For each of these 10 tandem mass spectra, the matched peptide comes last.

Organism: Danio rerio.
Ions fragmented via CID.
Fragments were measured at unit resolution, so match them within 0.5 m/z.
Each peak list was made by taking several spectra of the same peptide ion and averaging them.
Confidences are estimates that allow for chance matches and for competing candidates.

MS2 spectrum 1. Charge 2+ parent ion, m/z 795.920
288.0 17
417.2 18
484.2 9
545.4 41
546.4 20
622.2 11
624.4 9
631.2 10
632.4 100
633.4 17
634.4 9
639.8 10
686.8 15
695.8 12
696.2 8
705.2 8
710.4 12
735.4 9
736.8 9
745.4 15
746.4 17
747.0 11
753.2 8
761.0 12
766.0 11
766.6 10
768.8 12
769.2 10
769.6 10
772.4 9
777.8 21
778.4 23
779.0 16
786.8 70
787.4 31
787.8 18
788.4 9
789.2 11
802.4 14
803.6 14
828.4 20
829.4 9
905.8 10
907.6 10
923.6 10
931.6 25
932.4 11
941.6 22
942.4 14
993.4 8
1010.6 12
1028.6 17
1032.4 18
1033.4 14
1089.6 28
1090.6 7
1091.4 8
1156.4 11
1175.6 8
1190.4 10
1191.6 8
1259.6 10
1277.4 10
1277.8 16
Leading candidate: ISISTGTEGISGAEIR, firm
Chemical formula: C66H115N19O26
Share of listed intensity explained: 52%
Bond coverage: 10 of 15
Peak annotations: 417.2 is y3, 484.2 is b5-H2O, 545.4 is y5, 546.4 is y5 isotope, 632.4 is y6, 633.4 is y6 isotope, 696.2 is y14++, 745.4 is y7, 786.8 is prec-H2O++, 802.4 is y8, 828.4 is b9-H2O, 829.4 is b9-H2O isotope, 931.6 is y9, 932.4 is y9 isotope, 941.6 is b10-H2O, 942.4 is b10-H2O isotope, 1028.6 is b11-H2O, 1032.4 is y10, 1033.4 is y10 isotope, 1089.6 is y11, 1090.6 is y11 isotope, 1259.6 is y13-H2O, 1277.8 is y13

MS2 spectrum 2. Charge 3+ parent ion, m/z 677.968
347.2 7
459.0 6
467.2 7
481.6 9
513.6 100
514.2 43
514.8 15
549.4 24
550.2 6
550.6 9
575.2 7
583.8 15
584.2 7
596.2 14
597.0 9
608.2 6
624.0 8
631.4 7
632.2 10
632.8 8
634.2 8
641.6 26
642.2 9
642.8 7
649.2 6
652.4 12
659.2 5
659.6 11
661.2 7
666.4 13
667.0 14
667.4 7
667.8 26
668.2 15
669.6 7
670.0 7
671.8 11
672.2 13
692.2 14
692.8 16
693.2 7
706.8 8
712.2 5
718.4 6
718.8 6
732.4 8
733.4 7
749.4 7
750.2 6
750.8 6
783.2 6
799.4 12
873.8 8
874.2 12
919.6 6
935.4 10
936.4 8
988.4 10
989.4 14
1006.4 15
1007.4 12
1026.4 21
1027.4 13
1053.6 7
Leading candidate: DATFTLTNAAPM[+15.9949]DAC[+57.0215]FNR, good
Chemical formula: C85H130N24O30S2
Share of listed intensity explained: 37%
Bond coverage: 6 of 17
Peak annotations: 513.6 is y8++, 549.4 is y9++, 596.2 is y4, 641.6 is y11++, 667.0 is y5, 672.2 is prec-H2O+++, 692.2 is y12++, 718.8 is b14++, 935.4 is b9, 936.4 is b9 isotope, 988.4 is b10-H2O, 1006.4 is b10, 1026.4 is y8, 1027.4 is y8 isotope

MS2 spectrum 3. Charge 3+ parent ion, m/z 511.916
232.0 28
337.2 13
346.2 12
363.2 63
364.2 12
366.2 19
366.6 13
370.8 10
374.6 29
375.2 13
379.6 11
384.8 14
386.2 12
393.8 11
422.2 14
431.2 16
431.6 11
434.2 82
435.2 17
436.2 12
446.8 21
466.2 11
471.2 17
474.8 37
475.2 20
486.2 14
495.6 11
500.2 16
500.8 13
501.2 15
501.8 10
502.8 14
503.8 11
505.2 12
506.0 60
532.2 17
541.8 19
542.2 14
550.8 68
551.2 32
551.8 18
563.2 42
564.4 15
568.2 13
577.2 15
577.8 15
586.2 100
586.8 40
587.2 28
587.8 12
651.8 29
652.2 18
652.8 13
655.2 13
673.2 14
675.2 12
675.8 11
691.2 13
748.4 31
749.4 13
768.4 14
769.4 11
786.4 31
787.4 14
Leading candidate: IASQADSIGQEAMGR, firm
Chemical formula: C61H104N20O24S
Share of listed intensity explained: 58%
Bond coverage: 10 of 14
Peak annotations: 337.2 is b7++, 363.2 is y3, 364.2 is y3 isotope, 374.6 is y7++, 393.8 is b8++, 422.2 is b9++ or y8-H2O++, 431.2 is y8++, 434.2 is y4, 435.2 is y4 isotope, 471.2 is b5, 474.8 is y9++, 486.2 is b10++, 506.0 is prec-H2O+++, 532.2 is y10++, 550.8 is b11++, 563.2 is y5, 568.2 is b6-H2O or y11++, 586.2 is b6 or b12++, 651.8 is b13++, 673.2 is b7 or y6-H2O, 675.2 is y13++, 691.2 is y6, 748.4 is y7, 749.4 is y7 isotope, 768.4 is b8-H2O, 786.4 is b8, 787.4 is b8 isotope

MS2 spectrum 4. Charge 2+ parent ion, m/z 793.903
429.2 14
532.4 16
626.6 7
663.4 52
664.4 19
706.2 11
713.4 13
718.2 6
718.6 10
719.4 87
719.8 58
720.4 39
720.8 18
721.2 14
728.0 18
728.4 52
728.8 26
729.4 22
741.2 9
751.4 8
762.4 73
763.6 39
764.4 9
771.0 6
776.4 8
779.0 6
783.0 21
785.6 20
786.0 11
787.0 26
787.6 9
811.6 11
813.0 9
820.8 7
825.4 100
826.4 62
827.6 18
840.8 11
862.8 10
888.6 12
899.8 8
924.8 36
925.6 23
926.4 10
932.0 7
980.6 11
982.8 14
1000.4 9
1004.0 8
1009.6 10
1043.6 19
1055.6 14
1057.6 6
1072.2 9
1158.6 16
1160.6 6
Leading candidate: ADIEDPAIVMEATVL, good
Chemical formula: C69H115N15O25S
Share of listed intensity explained: 36%
Bond coverage: 5 of 14
Peak annotations: 429.2 is b4, 532.4 is y5, 663.4 is y6, 664.4 is y6 isotope, 762.4 is y7, 763.6 is y7 isotope, 825.4 is b8, 826.4 is b8 isotope, 1043.6 is y10, 1055.6 is b10, 1158.6 is y11

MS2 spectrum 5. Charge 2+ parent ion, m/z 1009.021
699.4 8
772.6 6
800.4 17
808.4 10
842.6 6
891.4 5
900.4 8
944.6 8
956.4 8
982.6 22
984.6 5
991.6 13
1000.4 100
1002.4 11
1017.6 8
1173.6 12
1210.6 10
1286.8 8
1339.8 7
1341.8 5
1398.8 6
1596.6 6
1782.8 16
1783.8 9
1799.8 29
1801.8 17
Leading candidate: EATTAEQLRPLFQQADAK, firm
Chemical formula: C87H141N25O30
Share of listed intensity explained: 41%
Bond coverage: 8 of 17
Peak annotations: 772.6 is y13++, 808.4 is y14++, 891.4 is b16-H2O++, 944.6 is y17++, 982.6 is b9-H2O, 1017.6 is y9, 1173.6 is y10, 1210.6 is b11, 1286.8 is y11, 1339.8 is b12-H2O, 1782.8 is b16-NH3, 1783.8 is b16-NH3 isotope, 1799.8 is b16

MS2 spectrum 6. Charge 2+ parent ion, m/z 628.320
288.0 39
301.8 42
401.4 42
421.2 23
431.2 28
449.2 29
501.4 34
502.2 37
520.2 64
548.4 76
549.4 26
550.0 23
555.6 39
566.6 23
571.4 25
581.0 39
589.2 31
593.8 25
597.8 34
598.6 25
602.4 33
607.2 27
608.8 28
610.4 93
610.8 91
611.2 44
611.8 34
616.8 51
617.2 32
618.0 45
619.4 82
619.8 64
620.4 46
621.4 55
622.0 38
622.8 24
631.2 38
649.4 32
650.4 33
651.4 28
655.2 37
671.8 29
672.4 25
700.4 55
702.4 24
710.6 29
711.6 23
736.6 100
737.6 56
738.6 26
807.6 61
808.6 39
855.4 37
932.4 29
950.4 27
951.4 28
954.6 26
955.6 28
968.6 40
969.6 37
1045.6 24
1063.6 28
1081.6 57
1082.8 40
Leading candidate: GDEFASTFLIR, firm
Chemical formula: C57H86N14O18
Share of listed intensity explained: 36%
Bond coverage: 8 of 10
Peak annotations: 401.4 is y3, 421.2 is a4, 431.2 is b4-H2O, 449.2 is b4, 520.2 is b5, 548.4 is y4, 549.4 is y4 isotope, 607.2 is b6, 619.4 is prec-H2O++, 649.4 is y5, 736.6 is y6, 737.6 is y6 isotope, 807.6 is y7, 808.6 is y7 isotope, 855.4 is b8, 950.4 is b9-H2O, 954.6 is y8, 968.6 is b9, 1063.6 is b10-H2O, 1081.6 is b10

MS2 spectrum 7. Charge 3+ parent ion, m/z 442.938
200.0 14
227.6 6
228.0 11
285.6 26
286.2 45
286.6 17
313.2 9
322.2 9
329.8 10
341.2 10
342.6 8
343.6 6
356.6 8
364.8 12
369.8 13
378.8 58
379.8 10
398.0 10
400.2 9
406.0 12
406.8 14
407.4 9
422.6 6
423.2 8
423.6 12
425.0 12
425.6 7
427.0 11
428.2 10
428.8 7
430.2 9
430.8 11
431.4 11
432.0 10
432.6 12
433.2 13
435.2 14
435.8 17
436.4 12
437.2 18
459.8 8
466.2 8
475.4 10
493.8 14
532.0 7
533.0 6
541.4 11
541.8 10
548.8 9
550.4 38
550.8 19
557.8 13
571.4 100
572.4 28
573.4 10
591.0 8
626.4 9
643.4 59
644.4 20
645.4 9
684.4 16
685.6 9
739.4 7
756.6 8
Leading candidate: NLLSSQLPTLIK, firm
Chemical formula: C60H107N15O18
Share of listed intensity explained: 49%
Bond coverage: 6 of 11
Peak annotations: 228.0 is b2, 286.2 is y5++, 313.2 is a3 or b6-H2O++, 322.2 is b6++, 341.2 is b3, 378.8 is b7++, 406.8 is y7++, 437.2 is prec-H2O+++, 493.8 is y9++, 550.4 is y10++, 571.4 is y5, 572.4 is y5 isotope, 591.0 is b11++, 643.4 is b6, 644.4 is b6 isotope, 684.4 is y6, 685.6 is y6 isotope, 739.4 is b7-NH3

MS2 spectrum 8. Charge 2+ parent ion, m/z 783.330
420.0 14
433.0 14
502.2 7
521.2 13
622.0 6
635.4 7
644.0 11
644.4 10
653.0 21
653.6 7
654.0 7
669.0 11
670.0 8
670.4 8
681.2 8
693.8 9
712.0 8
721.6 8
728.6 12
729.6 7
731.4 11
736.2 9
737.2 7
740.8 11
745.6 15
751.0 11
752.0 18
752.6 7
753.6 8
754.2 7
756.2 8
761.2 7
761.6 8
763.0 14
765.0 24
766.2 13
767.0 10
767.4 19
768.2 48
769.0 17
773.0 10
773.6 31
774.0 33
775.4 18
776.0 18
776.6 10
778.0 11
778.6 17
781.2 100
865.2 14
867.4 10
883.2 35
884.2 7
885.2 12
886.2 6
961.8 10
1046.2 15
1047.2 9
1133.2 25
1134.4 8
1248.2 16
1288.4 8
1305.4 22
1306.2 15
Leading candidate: FLGDSYDSC[+57.0215]TTSGR, firm
Chemical formula: C64H96N18O26S
Share of listed intensity explained: 33%
Bond coverage: 9 of 13
Peak annotations: 420.0 is y4, 433.0 is b4, 502.2 is b5-H2O, 521.2 is y5, 681.2 is y6, 768.2 is y7, 774.0 is prec-H2O++, 865.2 is y8-H2O, 883.2 is y8, 884.2 is y8 isotope, 885.2 is b8, 886.2 is b8 isotope, 1046.2 is y9, 1047.2 is y9 isotope, 1133.2 is y10, 1248.2 is y11, 1288.4 is y12-NH3, 1305.4 is y12

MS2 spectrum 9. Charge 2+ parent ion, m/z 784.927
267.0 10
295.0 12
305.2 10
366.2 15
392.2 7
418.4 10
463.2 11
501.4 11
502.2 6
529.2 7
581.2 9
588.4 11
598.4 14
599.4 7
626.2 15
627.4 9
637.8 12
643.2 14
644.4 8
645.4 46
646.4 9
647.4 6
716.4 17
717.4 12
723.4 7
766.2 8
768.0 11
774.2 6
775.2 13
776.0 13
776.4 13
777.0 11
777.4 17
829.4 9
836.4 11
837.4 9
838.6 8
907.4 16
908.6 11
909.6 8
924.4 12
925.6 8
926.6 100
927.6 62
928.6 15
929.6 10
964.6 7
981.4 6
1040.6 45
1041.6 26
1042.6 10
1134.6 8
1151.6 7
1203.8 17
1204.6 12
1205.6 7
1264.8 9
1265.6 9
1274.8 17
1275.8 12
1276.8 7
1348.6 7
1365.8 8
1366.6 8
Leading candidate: FFAYNPLAGGLLTGK, firm
Chemical formula: C76H113N17O19
Share of listed intensity explained: 66%
Bond coverage: 11 of 14
Peak annotations: 295.0 is b2, 305.2 is y3, 366.2 is b3, 418.4 is y4, 529.2 is b4, 588.4 is y6, 626.2 is b5-NH3, 637.8 is y13++, 643.2 is b5, 645.4 is y7, 646.4 is y7 isotope, 716.4 is y8, 723.4 is b6-NH3, 776.0 is prec-H2O++, 829.4 is y9, 836.4 is b7-NH3, 907.4 is b8-NH3, 924.4 is b8, 925.6 is b8 isotope, 926.6 is y10, 927.6 is y10 isotope, 964.6 is b9-NH3, 981.4 is b9, 1040.6 is y11, 1041.6 is y11 isotope, 1134.6 is b11-NH3, 1151.6 is b11, 1203.8 is y12, 1264.8 is b12, 1274.8 is y13, 1275.8 is y13 isotope, 1348.6 is b13-NH3, 1365.8 is b13

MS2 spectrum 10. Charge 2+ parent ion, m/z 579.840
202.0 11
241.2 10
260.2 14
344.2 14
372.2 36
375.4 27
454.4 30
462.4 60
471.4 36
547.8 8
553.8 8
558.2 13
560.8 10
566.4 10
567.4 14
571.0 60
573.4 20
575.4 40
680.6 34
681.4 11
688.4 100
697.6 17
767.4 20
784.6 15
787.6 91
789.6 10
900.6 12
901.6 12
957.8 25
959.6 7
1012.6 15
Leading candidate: NSGLVILSDLK, firm
Chemical formula: C51H91N13O17
Share of listed intensity explained: 83%
Bond coverage: 9 of 10
Peak annotations: 202.0 is b2, 241.2 is b3-H2O, 260.2 is y2, 344.2 is a4, 372.2 is b4, 375.4 is y3, 454.4 is b5-NH3, 462.4 is y4, 471.4 is b5, 566.4 is b6-H2O, 567.4 is b6-NH3, 571.0 is prec-H2O++, 575.4 is y5, 688.4 is y6, 697.6 is b7, 767.4 is b8-NH3, 784.6 is b8, 787.6 is y7, 900.6 is y8, 957.8 is y9, 1012.6 is b10